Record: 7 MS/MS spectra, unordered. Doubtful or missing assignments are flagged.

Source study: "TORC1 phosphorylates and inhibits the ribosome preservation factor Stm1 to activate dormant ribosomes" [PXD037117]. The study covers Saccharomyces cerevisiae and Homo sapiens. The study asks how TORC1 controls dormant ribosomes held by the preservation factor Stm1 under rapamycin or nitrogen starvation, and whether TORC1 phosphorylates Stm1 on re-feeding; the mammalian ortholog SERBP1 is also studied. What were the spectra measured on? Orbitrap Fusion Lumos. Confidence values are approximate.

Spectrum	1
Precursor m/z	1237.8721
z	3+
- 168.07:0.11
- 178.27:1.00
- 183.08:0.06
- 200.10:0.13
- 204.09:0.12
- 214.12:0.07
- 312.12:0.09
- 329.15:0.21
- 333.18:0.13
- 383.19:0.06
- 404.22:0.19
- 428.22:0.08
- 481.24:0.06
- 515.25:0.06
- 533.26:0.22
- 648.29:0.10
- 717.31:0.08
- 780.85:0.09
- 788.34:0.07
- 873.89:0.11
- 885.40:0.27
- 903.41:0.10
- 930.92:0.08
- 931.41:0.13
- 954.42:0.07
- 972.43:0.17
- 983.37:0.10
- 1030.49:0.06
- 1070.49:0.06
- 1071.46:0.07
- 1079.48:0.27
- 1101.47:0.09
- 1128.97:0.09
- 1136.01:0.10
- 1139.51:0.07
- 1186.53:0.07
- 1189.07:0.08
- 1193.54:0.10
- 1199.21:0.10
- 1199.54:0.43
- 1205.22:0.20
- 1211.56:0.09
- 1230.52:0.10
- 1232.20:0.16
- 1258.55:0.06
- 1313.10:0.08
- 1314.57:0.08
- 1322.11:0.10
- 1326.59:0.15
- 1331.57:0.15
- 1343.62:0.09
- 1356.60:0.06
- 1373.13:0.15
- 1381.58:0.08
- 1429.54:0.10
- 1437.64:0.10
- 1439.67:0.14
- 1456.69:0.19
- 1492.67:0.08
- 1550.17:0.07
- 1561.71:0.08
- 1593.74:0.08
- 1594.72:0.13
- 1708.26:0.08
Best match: QAEVANQETKEDLPAENGETKTEESPAS(+79.97)DEAGEK - high, 95% or QAEVANQETKEDLPAENGETKTEES(+79.97)PASDEAGEK - very low, 5%
These differ only in where the modification sits.
Mods: phosphorylation on S28
Order taken from the database: Q1-A2, A5-N6, Q7-D12, P14-K21, T22-S25, P26-S28, G32-K34
Labelled peaks (best match): 183.08 is b2-NH3 | 200.10 is b2 | 312.12 is b3-NH3 | 329.15 is b3 | 333.18 is y3 | 404.22 is y4 | 428.22 is b4 | 481.24 is b5-H2O | 515.25 is y5-H2O | 533.26 is y5 | 648.29 is y6 | 717.31 is y7-H3PO4 | 780.85 is y15-H3PO4++ | 788.34 is y8-H3PO4 | 873.89 is y17-H3PO4++ | 885.40 is y9-H3PO4 | 930.92 is y18-H3PO4++ | 931.41 is y18-H3PO4++ isotope | 954.42 is b9-NH3 | 972.43 is y10-H3PO4 | 983.37 is y9 | 1079.48 is y21-H3PO4++ | 1101.47 is y11-H3PO4 | 1136.01 is y22-H3PO4++ | 1193.54 is y23-H3PO4++ | 1205.22 is parent-H3PO4+++ | 1211.56 is b11-NH3 | 1230.52 is y12-H3PO4 | 1232.20 is parent-NH3+++ | 1313.10 is b24-NH3++ | 1322.11 is y25-H3PO4++ | 1326.59 is b12-NH3 | 1331.57 is y13-H3PO4 | 1343.62 is b12 | 1356.60 is b25-NH3++ | 1429.54 is y13 | 1439.67 is b13-NH3 | 1456.69 is b13 | 1550.17 is y28++ | 1593.74 is y30-H3PO4++

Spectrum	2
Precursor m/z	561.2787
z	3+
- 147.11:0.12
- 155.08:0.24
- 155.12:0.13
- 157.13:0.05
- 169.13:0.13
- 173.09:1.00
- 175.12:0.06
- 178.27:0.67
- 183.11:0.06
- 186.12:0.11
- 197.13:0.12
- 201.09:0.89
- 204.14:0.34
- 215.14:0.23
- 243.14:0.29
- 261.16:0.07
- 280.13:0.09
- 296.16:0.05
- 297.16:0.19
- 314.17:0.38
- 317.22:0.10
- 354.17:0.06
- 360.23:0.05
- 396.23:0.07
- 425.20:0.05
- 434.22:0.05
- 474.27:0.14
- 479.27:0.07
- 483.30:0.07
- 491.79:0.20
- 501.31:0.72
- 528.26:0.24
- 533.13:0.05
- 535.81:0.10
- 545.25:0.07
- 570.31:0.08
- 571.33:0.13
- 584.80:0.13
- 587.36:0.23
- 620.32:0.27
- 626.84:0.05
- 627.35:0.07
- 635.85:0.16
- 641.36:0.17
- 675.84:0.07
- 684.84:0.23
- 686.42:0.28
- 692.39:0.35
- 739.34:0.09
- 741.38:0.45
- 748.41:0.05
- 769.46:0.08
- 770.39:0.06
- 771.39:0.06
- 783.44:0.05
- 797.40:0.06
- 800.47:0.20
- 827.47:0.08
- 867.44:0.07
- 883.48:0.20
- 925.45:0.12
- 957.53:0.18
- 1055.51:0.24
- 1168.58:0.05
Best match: AELEALGMKGT(+79.97)PSLGK - very high, 98%
Mods: phosphorylation on T11
Order taken from the database: A1-E2, G7-M8, G10-T11, P12-S13
Labelled peaks: 147.11 is y1 | 173.09 is a2 | 186.12 is y2-H2O | 201.09 is b2 | 204.14 is y2 | 215.14 is int. EL-CO | 243.14 is int. EL | 296.16 is b3-H2O | 314.17 is b3 | 317.22 is y3 | 425.20 is b4-H2O | 434.22 is y8++ | 479.27 is y10-H3PO4++ | 483.30 is y5-H2O | 501.31 is y5 | 528.26 is y10++ | 535.81 is y11-H3PO4++ | 571.33 is y12-H3PO4++ | 584.80 is y11++ | 620.32 is y12++ | 627.35 is b6 | 635.85 is y13-H3PO4++ | 641.36 is y7-H3PO4 | 675.84 is y13-H2O++ | 684.84 is y13++ | 692.39 is y14-H3PO4++ | 739.34 is y7 | 741.38 is y14++ | 769.46 is y8-H3PO4 | 797.40 is b8-H2O | 867.44 is y8 | 957.53 is y10-H3PO4 | 1055.51 is y10 | 1168.58 is y11

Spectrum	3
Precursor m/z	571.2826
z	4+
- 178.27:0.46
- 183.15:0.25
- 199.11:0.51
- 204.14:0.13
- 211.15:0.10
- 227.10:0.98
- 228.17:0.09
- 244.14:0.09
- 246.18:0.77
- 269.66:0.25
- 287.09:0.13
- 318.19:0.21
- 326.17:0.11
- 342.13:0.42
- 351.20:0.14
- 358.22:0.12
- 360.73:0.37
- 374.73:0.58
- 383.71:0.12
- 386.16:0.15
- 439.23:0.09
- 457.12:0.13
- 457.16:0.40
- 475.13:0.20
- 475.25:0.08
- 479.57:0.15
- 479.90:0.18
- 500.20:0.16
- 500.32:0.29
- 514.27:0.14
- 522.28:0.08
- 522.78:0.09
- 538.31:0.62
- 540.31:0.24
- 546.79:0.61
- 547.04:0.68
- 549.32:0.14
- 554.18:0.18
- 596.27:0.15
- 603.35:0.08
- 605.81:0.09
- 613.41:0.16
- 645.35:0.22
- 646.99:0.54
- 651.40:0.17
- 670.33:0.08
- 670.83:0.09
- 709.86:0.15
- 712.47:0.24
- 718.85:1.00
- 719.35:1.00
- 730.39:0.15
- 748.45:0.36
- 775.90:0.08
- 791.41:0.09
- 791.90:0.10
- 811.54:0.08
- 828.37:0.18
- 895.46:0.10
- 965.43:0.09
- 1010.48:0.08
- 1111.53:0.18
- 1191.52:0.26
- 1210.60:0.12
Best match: RSPS(+79.97)KPLPEVTDEYKNDVK - low, 60% or RS(+79.97)PSKPLPEVTDEYKNDVK - low, 40%
These differ only in where the modification sits.
Labelled peaks (best match): 228.17 is y2-H2O | 244.14 is b2 | 246.18 is y2 | 269.66 is b5-H3PO4++ | 318.19 is b6-H3PO4++ | 326.17 is int. PEV | 374.73 is b7-H3PO4++ | 383.71 is y6++ | 439.23 is y7-H2O++ | 475.25 is y4 | 479.57 is y12+++ | 479.90 is y12+++ isotope | 538.31 is b5-H3PO4 | 546.79 is parent-H3PO4++++ | 547.04 is parent-H3PO4++++ isotope | 603.35 is y5 | 605.81 is y10++ | 645.35 is b12-H3PO4++ | 670.33 is y11++ | 670.83 is y11++ isotope | 709.86 is b13-H3PO4++ | 718.85 is y12++ | 719.35 is y12++ isotope | 748.45 is b7-H3PO4 | 791.41 is b14-H3PO4++ | 791.90 is b14-H3PO4++ isotope | 895.46 is y7 | 1010.48 is y8 | 1111.53 is y9 | 1210.60 is y10

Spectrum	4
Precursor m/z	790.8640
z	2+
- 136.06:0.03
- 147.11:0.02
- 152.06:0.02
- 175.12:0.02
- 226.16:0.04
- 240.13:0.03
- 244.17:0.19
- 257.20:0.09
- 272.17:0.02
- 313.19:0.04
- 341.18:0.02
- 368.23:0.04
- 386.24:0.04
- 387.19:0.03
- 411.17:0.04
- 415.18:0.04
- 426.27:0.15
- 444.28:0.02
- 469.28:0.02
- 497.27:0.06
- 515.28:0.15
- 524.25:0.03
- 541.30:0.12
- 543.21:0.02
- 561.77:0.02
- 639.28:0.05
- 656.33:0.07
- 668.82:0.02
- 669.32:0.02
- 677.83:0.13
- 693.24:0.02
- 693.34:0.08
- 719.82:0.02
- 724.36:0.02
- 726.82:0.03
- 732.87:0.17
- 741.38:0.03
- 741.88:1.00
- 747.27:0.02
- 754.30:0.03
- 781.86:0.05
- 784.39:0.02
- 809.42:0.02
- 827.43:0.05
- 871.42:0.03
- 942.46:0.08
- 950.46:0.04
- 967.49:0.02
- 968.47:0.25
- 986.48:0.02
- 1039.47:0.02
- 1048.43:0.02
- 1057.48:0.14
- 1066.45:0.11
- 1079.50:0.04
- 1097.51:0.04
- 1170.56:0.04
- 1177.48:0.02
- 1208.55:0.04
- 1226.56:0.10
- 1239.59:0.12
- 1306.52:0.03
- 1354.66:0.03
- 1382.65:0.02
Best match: unidentified

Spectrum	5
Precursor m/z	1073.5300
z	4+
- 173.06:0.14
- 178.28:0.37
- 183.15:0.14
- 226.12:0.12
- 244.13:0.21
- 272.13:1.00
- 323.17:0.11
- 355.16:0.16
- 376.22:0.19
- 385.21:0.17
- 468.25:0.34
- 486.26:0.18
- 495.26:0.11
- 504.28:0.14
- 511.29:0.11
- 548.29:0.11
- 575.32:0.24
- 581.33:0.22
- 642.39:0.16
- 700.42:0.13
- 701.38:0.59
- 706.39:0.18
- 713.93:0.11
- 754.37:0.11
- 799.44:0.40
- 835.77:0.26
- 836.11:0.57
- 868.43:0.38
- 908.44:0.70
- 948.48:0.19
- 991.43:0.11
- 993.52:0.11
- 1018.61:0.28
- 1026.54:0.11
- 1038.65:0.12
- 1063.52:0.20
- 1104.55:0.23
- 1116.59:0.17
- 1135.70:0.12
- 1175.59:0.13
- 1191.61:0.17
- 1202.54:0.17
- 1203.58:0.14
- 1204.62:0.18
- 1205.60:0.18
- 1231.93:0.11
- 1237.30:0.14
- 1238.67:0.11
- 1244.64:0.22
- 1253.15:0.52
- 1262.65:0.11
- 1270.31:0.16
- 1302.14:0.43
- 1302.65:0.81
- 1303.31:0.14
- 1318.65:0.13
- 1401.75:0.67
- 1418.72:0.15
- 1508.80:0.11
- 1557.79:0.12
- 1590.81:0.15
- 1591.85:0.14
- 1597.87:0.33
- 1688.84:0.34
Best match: unknown

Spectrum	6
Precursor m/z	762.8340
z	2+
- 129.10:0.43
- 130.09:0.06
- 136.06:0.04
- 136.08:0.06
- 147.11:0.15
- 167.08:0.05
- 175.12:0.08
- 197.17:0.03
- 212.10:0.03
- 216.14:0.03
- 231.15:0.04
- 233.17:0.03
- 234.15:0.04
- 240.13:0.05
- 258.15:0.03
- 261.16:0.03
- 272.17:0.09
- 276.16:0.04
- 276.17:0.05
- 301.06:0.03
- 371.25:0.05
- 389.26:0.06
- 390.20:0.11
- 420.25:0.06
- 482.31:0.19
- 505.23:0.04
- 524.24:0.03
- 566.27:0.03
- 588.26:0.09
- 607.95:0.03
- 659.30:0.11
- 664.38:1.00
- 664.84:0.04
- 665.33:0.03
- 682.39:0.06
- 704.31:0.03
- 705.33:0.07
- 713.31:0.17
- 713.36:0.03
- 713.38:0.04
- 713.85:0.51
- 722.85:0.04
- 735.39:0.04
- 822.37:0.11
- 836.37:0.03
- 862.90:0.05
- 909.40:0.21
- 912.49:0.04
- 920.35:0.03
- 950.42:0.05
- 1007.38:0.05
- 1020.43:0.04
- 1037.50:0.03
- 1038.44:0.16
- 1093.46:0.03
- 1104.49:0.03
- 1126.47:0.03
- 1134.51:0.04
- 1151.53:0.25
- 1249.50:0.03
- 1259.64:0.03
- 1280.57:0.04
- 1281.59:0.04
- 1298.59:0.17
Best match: KFLESYAT(+79.97)DNEK - very high, 99%
Mods: phosphorylation on T8
Order taken from the database: K1-F2, Y6-T8
Labelled peaks: 129.10 is y1-H2O | 130.09 is y1-NH3 | 136.08 is Y immonium | 147.11 is y1 | 233.17 is int. FL-CO | 258.15 is y2-H2O | 261.16 is int. FL | 276.16 is y2 | 276.17 is b2 | 371.25 is b3-H2O | 389.26 is b3 | 390.20 is y3 | 505.23 is y4 | 588.26 is y5-H3PO4 | 659.30 is y6-H3PO4 | 713.85 is parent-H3PO4++ | 822.37 is y7-H3PO4 | 909.40 is y8-H3PO4 | 920.35 is y7 | 1007.38 is y8 | 1037.50 is b9-H3PO4 | 1038.44 is y9-H3PO4 | 1151.53 is b10-H3PO4 | 1280.57 is b11-H3PO4 | 1281.59 is b11-H3PO4 isotope | 1298.59 is y11-H3PO4

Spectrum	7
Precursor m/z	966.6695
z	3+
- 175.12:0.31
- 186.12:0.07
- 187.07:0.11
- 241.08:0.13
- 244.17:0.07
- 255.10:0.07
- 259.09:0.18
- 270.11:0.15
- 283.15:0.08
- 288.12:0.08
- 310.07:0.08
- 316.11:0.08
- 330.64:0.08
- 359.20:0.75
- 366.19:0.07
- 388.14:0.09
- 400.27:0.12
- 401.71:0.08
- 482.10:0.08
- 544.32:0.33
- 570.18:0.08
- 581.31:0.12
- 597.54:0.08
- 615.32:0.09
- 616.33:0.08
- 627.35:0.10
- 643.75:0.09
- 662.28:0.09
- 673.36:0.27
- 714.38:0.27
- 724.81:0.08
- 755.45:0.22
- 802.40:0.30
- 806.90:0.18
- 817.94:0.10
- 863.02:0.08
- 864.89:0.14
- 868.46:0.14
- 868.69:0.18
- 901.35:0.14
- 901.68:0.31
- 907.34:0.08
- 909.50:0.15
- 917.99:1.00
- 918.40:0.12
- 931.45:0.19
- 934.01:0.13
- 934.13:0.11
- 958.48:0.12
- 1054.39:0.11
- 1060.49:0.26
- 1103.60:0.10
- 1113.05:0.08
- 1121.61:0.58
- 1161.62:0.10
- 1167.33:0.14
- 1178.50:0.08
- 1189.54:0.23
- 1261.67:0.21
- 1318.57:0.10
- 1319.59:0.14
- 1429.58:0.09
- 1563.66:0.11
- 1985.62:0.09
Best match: GRS(+79.97)T(+79.97)DEYS(+79.97)EADEEEEEEEGKPSR - low, 55% or GRS(+79.97)TDEY(+79.97)S(+79.97)EADEEEEEEEGKPSR - very low, 25% or GRS(+79.97)T(+79.97)DEY(+79.97)SEADEEEEEEEGKPSR - very low, 15% or GRST(+79.97)DEY(+79.97)S(+79.97)EADEEEEEEEGKPSR - very low, 5%
These differ only in where the modification sits.
Labelled peaks (best match): 175.12 is y1 | 283.15 is b3-H3PO4 | 316.11 is int. EAD | 359.20 is y3 | 388.14 is int. EEE | 401.71 is y7++ | 544.32 is y5 | 673.36 is y6 | 802.40 is y7 | 931.45 is y8 | 934.01 is parent-H3PO4+++ | 1060.49 is y9 | 1167.33 is b9-H3PO4 | 1189.54 is y10 | 1318.57 is y11 | 1319.59 is y11 isotope